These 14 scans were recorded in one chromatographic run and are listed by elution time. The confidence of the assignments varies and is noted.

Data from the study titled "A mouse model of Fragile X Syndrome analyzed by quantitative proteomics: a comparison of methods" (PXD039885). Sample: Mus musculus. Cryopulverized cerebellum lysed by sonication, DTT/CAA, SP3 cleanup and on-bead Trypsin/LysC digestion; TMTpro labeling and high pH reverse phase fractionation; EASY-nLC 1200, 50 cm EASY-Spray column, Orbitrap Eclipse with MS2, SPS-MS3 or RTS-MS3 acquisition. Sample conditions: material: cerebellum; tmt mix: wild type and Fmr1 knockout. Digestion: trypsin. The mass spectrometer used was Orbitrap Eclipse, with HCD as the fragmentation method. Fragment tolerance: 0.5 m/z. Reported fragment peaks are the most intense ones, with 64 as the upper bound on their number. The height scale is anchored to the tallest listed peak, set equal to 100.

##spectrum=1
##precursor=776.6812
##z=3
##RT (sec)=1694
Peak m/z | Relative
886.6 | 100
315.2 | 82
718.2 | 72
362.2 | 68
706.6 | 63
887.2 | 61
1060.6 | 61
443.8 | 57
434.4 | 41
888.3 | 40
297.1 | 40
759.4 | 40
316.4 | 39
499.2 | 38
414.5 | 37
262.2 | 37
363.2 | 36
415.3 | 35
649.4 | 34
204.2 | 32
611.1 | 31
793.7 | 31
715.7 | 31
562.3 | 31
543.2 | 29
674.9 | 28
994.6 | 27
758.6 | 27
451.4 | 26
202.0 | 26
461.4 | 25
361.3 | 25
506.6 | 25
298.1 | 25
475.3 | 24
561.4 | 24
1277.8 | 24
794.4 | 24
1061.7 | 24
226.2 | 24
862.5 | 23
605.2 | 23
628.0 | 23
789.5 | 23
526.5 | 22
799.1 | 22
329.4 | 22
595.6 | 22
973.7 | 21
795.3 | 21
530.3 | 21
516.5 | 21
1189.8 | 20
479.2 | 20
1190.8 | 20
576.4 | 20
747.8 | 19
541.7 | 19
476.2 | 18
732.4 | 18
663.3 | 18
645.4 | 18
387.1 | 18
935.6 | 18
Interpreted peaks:
361.3 y3
434.4 b1
443.8 y8^2
475.3 y4
562.3 b2
595.6 y11^2
649.4 b3
706.6 b4
718.2 y6
789.5 y7
793.7 b5
862.5 b15^2 or b6-H2O
886.6 y8
973.7 y9
994.6 b7
1060.6 y10
1061.7 y10 isotope
1189.8 y11
Peptide candidates:
1. [TMTpro]-EQSGSSNGSESSPANENGER at M+1 [0.98]

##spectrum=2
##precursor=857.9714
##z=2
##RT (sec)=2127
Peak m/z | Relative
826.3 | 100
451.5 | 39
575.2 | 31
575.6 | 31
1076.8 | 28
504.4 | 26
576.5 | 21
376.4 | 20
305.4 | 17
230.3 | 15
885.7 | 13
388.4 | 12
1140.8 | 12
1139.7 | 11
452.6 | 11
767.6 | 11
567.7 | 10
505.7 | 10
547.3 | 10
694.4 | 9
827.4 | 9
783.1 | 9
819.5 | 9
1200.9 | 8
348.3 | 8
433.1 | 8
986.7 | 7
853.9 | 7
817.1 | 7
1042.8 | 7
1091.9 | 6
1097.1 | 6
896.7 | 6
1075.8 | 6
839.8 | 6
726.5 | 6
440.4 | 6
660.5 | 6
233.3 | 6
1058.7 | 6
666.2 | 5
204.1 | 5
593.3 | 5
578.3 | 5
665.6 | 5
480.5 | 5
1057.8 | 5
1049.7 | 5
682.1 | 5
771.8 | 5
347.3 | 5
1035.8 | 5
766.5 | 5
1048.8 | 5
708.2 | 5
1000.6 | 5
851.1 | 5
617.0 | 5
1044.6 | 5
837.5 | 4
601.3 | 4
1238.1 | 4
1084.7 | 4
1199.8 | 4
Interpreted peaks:
348.3 a1
376.4 b1
451.5 y1
452.6 y1 isotope
504.4 b3
575.6 b4
665.6 y3
766.5 y4
819.5 b6
1049.7 b8
1139.7 y7
Peptide candidates:
1. [TMTpro]-AGAAPM[Oxidation]ETVDK[TMTpro] at M+1 [0.99]

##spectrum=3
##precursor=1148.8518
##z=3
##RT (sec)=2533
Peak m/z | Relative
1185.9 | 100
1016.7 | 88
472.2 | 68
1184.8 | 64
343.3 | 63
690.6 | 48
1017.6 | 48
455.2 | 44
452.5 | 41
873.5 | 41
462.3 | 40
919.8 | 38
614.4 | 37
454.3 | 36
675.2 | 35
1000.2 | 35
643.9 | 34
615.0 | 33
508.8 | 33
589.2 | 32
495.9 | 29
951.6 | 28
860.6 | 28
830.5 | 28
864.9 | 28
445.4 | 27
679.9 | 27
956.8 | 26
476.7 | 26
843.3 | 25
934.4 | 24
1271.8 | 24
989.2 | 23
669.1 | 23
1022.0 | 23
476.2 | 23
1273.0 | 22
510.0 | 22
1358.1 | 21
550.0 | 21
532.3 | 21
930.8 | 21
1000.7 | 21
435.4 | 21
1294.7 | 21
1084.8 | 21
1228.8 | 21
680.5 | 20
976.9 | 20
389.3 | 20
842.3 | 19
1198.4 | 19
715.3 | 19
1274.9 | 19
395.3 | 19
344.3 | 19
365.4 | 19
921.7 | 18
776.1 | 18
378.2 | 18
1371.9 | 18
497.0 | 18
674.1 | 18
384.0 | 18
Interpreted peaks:
343.3 y3
452.5 b1
472.2 y4
476.7 b5^2
508.8 y9^2
550.0 b6^2
614.4 b7^2
690.6 b3
919.8 y8
951.6 b5
1016.7 y9
1017.6 y9 isotope
1022.0 b15^2
1184.8 y11
1271.8 y12
Peptide candidates:
1. [TMTpro]-FHTTC[Carbamidomethyl]FEEGTDDIQGESPAPC[Carbamidomethyl]GTEEPAR at M+2 [0.80]

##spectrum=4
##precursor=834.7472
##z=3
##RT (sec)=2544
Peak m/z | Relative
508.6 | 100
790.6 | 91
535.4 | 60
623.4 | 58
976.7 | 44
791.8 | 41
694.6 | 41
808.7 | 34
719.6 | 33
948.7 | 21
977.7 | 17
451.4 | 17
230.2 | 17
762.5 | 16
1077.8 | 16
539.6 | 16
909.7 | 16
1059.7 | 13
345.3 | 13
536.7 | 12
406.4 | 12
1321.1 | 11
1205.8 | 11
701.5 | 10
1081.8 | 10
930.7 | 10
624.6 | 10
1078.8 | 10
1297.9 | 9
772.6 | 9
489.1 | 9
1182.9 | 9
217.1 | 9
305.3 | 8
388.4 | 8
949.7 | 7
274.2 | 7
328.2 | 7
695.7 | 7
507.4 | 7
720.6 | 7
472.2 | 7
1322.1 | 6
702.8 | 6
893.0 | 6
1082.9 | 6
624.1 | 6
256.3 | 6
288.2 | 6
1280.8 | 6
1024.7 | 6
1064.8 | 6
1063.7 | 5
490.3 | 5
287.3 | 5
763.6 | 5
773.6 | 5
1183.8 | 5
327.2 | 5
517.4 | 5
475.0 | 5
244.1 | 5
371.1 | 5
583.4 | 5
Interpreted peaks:
406.4 b1
489.1 b6^2
507.4 a2
508.6 y2
517.4 b2-H2O
535.4 b2
539.6 b7^2
623.4 y3
694.6 y4
695.7 y4 isotope
701.5 b4-H2O
719.6 b4
720.6 b4 isotope
762.5 a5
772.6 b5-H2O
773.6 b5-H2O isotope
790.6 b5
791.8 b5 isotope
808.7 y5
909.7 y6
948.7 a6
976.7 b6
977.7 b6 isotope
1024.7 y7
1059.7 b7-H2O
1063.7 y8-H2O
1064.8 y8-NH3
1077.8 b7
1078.8 b7 isotope
1081.8 y8
1082.9 y8 isotope
1182.9 y9
1183.8 y9 isotope
1205.8 b8
1280.8 y10-NH3
1297.9 y10
Peptide candidates:
1. [TMTpro]-TEPSAWTQDTGDTNAN[Deamidated]GK[TMTpro] [0.99]

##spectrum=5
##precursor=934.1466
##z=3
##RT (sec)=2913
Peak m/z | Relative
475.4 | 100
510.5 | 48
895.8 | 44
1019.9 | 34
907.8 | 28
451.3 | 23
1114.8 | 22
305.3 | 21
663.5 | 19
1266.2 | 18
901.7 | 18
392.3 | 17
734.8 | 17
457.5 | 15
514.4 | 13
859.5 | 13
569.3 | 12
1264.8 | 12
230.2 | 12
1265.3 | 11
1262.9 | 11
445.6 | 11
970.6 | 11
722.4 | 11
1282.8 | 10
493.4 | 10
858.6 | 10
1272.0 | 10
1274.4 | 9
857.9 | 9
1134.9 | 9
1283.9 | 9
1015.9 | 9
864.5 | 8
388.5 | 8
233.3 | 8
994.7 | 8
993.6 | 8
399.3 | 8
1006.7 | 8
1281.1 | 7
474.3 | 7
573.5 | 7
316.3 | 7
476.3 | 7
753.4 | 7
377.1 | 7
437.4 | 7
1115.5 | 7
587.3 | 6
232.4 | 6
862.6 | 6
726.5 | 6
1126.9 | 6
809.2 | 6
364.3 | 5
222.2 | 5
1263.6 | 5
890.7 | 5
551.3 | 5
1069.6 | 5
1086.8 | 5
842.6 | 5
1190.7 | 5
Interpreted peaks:
364.3 a1
392.3 b1
451.3 y1
475.4 b2-H3PO4
476.3 b2-H3PO4 isotope
510.5 y6^2
573.5 b2
663.5 y3
722.4 y10^2
753.4 b4-H2O
857.9 y13^2
890.7 y5
901.7 prec-H3PO4^3
1006.7 y16-H2O^2
1015.9 y16^2
1019.9 y6
1114.8 y18^2
1126.9 b19-H3PO4^2
1134.9 y7
Peptide candidates:
1. [TMTpro]-ST[Phospho]PTAEDVTAPLVDERAPDK[TMTpro] [0.75]
2. [TMTpro]-STPT[Phospho]AEDVTAPLVDERAPDK[TMTpro] [0.20]
The fragments leave the site open.

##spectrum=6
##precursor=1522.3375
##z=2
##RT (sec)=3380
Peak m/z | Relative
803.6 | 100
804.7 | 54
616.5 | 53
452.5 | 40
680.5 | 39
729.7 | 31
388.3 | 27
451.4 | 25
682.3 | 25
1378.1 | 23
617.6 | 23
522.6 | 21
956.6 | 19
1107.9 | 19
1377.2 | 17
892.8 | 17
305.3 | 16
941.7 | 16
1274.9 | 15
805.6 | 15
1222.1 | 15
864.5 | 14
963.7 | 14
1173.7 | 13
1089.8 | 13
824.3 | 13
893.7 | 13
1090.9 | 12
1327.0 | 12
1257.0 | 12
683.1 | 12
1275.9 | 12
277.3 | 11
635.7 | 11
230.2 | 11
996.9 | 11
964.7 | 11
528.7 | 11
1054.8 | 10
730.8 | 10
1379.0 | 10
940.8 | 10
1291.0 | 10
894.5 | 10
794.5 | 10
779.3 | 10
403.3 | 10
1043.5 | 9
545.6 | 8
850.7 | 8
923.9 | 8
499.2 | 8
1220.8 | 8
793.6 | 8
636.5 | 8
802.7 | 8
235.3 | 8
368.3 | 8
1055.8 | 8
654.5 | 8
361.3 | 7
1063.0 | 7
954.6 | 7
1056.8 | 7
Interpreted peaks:
451.4 y1
452.5 b1
522.6 y2
635.7 y3
680.5 b3
793.6 b4
803.6 y5
804.7 y5 isotope
940.8 y6
956.6 b5
1054.8 y7
1055.8 y7 isotope
1274.9 y9
1275.9 y9 isotope
Peptide candidates:
1. [TMTpro]-M[Oxidation]LDLYSQISSVPIGYNHPALAK[TMTpro] at M+2 [0.99]

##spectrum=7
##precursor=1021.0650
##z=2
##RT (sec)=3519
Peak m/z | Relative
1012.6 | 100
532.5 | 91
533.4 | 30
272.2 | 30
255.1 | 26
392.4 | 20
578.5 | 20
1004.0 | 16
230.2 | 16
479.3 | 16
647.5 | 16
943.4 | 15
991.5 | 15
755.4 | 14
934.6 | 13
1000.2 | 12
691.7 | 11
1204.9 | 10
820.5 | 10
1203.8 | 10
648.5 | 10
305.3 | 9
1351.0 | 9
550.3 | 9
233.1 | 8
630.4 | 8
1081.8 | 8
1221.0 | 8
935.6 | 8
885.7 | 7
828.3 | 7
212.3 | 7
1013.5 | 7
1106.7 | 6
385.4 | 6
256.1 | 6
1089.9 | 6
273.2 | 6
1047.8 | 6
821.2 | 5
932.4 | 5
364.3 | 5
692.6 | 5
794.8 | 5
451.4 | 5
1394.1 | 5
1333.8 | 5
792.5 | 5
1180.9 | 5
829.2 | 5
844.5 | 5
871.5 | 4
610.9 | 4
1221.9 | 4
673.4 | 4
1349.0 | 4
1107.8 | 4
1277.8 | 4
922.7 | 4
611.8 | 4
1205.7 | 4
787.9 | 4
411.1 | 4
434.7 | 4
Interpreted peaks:
272.2 y2
364.3 a1
385.4 y3
392.4 b1
451.4 a2
479.3 b2
532.5 y4
533.4 y4 isotope
550.3 a3
578.5 b3
630.4 y5-NH3
647.5 y5
673.4 b4-H2O
691.7 b4
692.6 b4 isotope
792.5 a5
820.5 b5
934.6 b6
935.6 b6 isotope
1081.8 b7
1106.7 y9
1107.8 y9 isotope
1203.8 y10-NH3
Peptide candidates:
1. [TMTpro]-SSVLENFVGRDFLPR at M+1 [0.99]

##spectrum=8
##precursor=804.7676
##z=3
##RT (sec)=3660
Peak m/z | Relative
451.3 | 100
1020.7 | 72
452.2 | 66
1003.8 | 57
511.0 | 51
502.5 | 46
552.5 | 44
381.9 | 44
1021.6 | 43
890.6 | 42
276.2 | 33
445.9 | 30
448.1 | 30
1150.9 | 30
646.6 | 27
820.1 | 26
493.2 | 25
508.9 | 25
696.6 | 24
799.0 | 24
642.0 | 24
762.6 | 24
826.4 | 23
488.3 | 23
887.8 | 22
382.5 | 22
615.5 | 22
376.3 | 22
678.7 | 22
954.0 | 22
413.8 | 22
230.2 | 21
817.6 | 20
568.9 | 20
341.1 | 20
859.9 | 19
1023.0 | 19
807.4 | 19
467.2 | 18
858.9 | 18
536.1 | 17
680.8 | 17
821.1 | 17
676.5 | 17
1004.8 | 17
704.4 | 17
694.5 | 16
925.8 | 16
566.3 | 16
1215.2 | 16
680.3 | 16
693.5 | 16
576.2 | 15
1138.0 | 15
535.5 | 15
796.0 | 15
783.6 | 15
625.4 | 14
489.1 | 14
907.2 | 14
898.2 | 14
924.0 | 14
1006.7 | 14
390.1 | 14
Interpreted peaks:
381.9 b3^2
445.9 b4^2
451.3 y1
502.5 b5^2
511.0 y6^2
535.5 y2-NH3
552.5 y2
615.5 b2
762.6 b3
890.6 b4
1003.8 b5
1004.8 b5 isotope
1020.7 y6
1021.6 y6 isotope
1150.9 b6
Peptide candidates:
1. [TMTpro]-FYM[Oxidation]QIFQLPNEQTK[TMTpro] at M+1 [0.95]

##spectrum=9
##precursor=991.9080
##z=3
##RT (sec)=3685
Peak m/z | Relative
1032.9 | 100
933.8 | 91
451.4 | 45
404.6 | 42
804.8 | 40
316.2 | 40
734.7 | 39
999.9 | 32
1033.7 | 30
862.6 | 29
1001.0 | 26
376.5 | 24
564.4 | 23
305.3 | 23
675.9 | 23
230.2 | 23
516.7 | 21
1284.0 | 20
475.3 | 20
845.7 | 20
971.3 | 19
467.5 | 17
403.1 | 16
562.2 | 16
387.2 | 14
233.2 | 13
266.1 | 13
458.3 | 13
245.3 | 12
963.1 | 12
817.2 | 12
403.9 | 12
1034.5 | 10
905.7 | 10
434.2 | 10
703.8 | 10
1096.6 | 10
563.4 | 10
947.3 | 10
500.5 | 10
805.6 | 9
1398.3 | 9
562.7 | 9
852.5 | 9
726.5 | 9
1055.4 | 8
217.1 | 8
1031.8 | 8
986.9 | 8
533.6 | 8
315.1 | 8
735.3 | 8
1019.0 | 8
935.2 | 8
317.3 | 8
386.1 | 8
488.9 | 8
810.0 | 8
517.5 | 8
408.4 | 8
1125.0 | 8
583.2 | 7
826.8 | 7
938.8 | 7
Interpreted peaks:
376.5 a1
403.1 b5^2
404.6 b1
451.4 y1
500.5 y6^2
562.7 b3
564.4 y2
734.7 y4
804.8 y20^3 or b5
845.7 b14^2 or y5-NH3
862.6 y5
905.7 a6
933.8 b6
971.3 y16^2
999.9 y6
1001.0 y6 isotope
1032.9 b7
1033.7 b7 isotope
1284.0 y9
Peptide candidates:
1. [TMTpro]-VASLEEVPFAAASIGQVHQGLLK[TMTpro] at M+1 [0.99]

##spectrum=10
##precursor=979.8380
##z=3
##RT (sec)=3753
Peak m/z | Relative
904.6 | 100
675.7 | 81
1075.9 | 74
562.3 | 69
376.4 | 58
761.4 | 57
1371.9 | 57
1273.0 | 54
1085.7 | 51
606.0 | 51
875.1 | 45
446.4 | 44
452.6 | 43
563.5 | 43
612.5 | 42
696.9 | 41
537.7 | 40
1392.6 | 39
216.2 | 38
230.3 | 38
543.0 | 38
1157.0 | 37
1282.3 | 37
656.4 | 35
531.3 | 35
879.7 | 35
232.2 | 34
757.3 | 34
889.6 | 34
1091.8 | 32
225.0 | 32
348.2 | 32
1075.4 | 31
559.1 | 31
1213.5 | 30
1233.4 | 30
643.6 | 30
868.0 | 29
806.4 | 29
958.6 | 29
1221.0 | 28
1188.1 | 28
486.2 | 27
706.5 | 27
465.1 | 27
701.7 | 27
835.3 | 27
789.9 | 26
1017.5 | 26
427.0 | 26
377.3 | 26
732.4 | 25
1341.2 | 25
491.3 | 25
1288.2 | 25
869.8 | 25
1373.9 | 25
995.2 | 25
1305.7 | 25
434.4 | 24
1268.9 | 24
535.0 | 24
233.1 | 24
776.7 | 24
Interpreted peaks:
232.2 y2
376.4 b1
446.4 y4
904.6 b5
1017.5 y18^2
1085.7 y9
1188.1 y21^2
1371.9 y12
Peptide candidates:
1. [TMTpro]-AWLNDIGLSQYSQAFQNHLVDGR at M+1 [0.99]

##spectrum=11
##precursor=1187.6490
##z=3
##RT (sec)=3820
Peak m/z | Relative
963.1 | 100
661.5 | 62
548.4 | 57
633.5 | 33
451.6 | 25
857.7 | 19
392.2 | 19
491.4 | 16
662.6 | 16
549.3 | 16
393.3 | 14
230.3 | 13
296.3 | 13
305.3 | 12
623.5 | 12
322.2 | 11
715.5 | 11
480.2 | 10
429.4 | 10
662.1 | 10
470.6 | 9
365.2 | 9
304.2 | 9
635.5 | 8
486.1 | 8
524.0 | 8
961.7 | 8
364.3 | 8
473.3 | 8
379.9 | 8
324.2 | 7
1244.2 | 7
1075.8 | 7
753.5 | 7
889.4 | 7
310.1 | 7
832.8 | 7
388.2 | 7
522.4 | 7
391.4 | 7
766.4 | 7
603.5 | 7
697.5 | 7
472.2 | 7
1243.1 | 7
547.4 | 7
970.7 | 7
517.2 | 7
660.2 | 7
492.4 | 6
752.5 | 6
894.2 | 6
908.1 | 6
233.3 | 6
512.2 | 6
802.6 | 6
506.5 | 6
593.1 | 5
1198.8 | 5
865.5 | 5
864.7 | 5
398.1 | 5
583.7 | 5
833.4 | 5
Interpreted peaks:
364.3 a1
392.2 b1
429.4 b6^2
451.6 y1
473.3 b2-H2O
486.1 b7^2
491.4 b2
492.4 b2 isotope
522.4 y2
548.4 b3
549.3 b3 isotope
623.5 y3
633.5 a4 or y15-H2O^3
661.5 b4
752.5 y4
857.7 b6
865.5 y5
963.1 y6
970.7 b7
1075.8 y7
1243.1 b21^2
Peptide candidates:
1. [TMTpro]-SVGIPVLC[Carbamidomethyl]LNATDDVFSPSHAIPIETAK[TMTpro] at M+1 [0.98]

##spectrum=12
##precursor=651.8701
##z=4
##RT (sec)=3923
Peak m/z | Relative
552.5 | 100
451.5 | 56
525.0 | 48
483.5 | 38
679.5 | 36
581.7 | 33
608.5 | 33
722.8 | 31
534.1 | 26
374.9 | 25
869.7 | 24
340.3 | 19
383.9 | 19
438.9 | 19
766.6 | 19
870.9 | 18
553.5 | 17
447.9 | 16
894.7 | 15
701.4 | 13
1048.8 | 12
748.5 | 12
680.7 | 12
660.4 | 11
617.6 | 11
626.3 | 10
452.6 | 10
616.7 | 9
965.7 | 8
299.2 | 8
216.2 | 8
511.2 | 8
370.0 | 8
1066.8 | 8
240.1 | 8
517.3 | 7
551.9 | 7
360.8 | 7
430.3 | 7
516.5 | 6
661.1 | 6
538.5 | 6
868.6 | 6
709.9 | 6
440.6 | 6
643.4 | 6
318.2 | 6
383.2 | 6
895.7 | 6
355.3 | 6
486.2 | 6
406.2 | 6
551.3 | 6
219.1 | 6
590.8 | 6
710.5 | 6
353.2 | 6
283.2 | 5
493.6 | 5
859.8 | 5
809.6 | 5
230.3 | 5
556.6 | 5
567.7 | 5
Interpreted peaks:
383.9 b5^2
447.9 b6^2
451.5 y1
452.6 y1 isotope
483.5 b7^2
534.1 b8^2
552.5 y2
553.5 y2 isotope
608.5 b3
626.3 b10^2
679.5 b4
722.8 y4
748.5 b5-H2O
766.6 b5
809.6 b14-H2O^2
869.7 y5
894.7 b6
895.7 b6 isotope
965.7 b7
1048.8 b8-H2O
1066.8 b8
Peptide candidates:
1. [TMTpro]-TSDASQATLASVAQVFAVTK[TMTpro] at M+1 [0.99]

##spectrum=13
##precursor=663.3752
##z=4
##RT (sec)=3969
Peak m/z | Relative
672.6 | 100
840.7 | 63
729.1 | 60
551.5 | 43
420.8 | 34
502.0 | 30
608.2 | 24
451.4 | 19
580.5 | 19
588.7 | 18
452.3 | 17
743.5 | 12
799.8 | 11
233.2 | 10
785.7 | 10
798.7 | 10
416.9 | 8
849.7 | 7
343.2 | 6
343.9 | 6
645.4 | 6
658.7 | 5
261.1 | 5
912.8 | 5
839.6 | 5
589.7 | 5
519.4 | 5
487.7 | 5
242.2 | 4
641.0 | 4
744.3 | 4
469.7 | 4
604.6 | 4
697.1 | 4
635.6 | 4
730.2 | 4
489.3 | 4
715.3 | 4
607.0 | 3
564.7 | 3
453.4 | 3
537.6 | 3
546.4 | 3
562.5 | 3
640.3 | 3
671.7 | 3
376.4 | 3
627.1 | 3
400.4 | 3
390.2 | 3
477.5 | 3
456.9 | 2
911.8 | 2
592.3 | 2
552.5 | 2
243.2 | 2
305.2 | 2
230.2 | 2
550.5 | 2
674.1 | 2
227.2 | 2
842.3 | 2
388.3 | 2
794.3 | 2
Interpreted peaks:
416.9 b5^2
420.8 y4^2
451.4 y1
502.0 b7^2
551.5 b8^2
562.5 y2-H2O
580.5 y2
608.2 b9^2
672.6 b10^2
729.1 b11^2
743.5 y3
744.3 y3 isotope
785.7 b12^2
840.7 y4
Peptide candidates:
1. [TMTpro]-N[Deamidated]M[Oxidation]GAHAVVLELLQIPYEK[TMTpro] [0.95]

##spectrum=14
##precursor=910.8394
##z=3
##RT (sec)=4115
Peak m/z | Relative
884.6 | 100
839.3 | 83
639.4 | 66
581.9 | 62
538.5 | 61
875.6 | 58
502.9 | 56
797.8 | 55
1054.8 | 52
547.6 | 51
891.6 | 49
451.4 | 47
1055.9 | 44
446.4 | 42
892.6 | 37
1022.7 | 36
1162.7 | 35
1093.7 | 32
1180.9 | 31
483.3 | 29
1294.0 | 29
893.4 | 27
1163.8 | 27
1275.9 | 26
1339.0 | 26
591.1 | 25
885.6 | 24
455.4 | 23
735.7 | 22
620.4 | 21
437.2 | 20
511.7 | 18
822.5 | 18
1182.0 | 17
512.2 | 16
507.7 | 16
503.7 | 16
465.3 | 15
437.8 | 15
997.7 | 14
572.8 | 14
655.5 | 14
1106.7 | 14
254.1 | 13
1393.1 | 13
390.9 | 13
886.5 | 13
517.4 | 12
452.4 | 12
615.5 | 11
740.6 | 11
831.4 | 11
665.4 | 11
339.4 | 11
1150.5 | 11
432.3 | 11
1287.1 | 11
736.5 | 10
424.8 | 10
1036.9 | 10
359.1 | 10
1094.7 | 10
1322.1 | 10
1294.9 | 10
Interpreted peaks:
451.4 y1
452.4 y1 isotope
538.5 y2
620.4 b3
639.4 y3
735.7 b4
740.6 y4
797.8 y5
822.5 b5
839.3 b14^2
884.6 y6
885.6 y6 isotope
891.6 b6-H2O
997.7 y7
1022.7 b7
1036.9 y8-H2O
1054.8 y8
1055.9 y8 isotope
1093.7 b8
1094.7 b8 isotope
1162.7 b9-H2O
1163.8 b9-H2O isotope
1180.9 b9
1182.0 b9 isotope
1275.9 b10-H2O
1294.0 b10
1294.9 b10 isotope
1339.0 y11
1393.1 b11
Peptide candidates:
1. [TMTpro]-SDLDSSLASLVGNLGISGTTSK[TMTpro] [0.99]